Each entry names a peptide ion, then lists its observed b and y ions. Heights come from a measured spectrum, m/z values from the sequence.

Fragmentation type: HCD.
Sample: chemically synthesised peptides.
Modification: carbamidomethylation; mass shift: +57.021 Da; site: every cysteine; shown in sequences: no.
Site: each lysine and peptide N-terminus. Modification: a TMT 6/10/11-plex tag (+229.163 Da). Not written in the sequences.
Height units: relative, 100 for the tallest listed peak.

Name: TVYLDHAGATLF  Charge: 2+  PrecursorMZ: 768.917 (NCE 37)
279.17 2 y2
331.22 4 b1
430.29 8 b2
479.76 52 b6^2
515.28 22 b7^2
543.79 50 b8^2
579.31 16 y6
593.35 15 b3
629.84 3 b10^2
686.38 1 b11^2
706.43 11 b4
821.46 100 b5
958.52 6 b6
1029.56 2 b7
1086.58 2 b8

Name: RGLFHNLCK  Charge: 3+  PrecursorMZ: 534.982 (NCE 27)
193.64 1 b1^2
222.15 2 b2^2
268.66 2 y2^2
278.69 3 b3^2
325.20 3 y3^2
352.23 11 b4^2
376.28 80 y1
382.22 2 y4^2
386.27 7 b1
420.76 68 b5^2
443.29 2 b2
450.75 11 y5^2
477.78 100 b6^2
536.31 98 y2
556.38 7 b3
609.34 1 y8^2
614.33 6 b8^2
649.39 57 y3
703.45 31 b4
763.43 52 y4
840.50 16 b5
900.49 5 y5
954.55 5 b6
1047.56 1 y6
1067.63 2 b7
1217.67 1 y8

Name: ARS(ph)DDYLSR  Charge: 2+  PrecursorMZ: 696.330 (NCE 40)
175.12 62 y1
262.15 12 y2
301.21 12 b1
375.24 9 y3
427.68 10 b5^2
457.31 22 b2
509.22 5 b6^2
538.30 100 y4
609.27 2 b8^2
653.33 44 y5
768.35 10 y6
854.36 4 b5

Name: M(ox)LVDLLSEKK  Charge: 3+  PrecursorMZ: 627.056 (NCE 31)
367.27 23 y2^2
376.28 10 y1
377.21 12 b1
431.79 7 y3^2
475.31 21 y4^2
490.29 5 b2
531.85 8 y5^2
588.39 100 y6^2
645.91 18 y7^2
695.44 18 y8^2
704.39 28 b4
733.53 4 y2
751.98 30 y9^2
817.47 7 b5
930.55 6 b6
949.61 8 y4
1017.59 2 b7
1062.69 3 y5
1146.63 3 b8
1290.80 2 y7
1503.89 1 b9

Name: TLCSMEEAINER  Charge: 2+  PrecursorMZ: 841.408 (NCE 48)
175.12 100 y1
304.16 18 y2
331.22 88 b1
418.20 13 y3
444.30 40 b2
531.29 8 y4
602.33 34 y5
604.33 40 b3
691.36 62 b4
731.37 13 y6
822.41 29 b5
860.41 4 y7
951.45 29 b6
991.45 3 y8
1078.48 4 y9
1080.49 19 b7
1151.53 2 b8
1351.60 2 y11

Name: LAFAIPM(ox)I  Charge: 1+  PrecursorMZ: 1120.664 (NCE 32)
279.14 3 y2
343.25 15 b1
376.19 19 y3
414.29 21 b2
489.27 1 y4
561.36 33 b3
632.40 100 b4
745.48 49 b5

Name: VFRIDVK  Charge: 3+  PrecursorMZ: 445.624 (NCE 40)
316.71 35 b3^2
329.24 89 b1
352.23 44 y4^2
376.28 90 y1
430.28 6 y5^2
430.76 82 b5^2
475.34 81 y2
480.30 3 b6^2
503.82 10 y6^2
590.37 100 y3
703.46 17 y4
860.52 7 b5

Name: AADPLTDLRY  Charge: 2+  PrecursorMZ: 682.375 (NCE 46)
182.08 2 y1
301.21 32 b1
338.18 7 y2
372.24 23 b2
451.27 57 y3
487.27 100 b3
566.29 2 y4
584.32 13 b4
697.41 7 b5
877.48 15 y7
913.48 4 b7

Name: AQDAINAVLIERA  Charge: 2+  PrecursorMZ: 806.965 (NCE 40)
246.16 41 y2
301.21 69 b1
375.20 10 y3
488.28 8 y4
601.37 10 y5
615.33 100 b4
700.44 11 y6
728.41 25 b5
762.44 4 b12^2
842.46 28 b6
885.52 17 y8
913.49 44 b7
998.60 41 y9
1012.56 20 b8
1125.65 9 b9
1312.72 15 y12
1367.77 4 b11

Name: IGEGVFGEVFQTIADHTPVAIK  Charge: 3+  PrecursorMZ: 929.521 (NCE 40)
343.25 16 b1
376.28 59 y1
400.28 7 b2
489.36 30 y2
529.32 17 b3
560.40 46 y3
586.34 22 b4
659.47 10 y4
685.41 53 b5
756.52 100 y5
832.48 26 b6
857.57 16 y6
889.50 24 b7
994.62 5 y7
1018.54 80 b8
1109.65 3 y8
1117.61 41 b9
1180.69 3 y9
1264.68 15 b10
1392.74 6 b11
1493.78 3 b12
1792.93 2 b15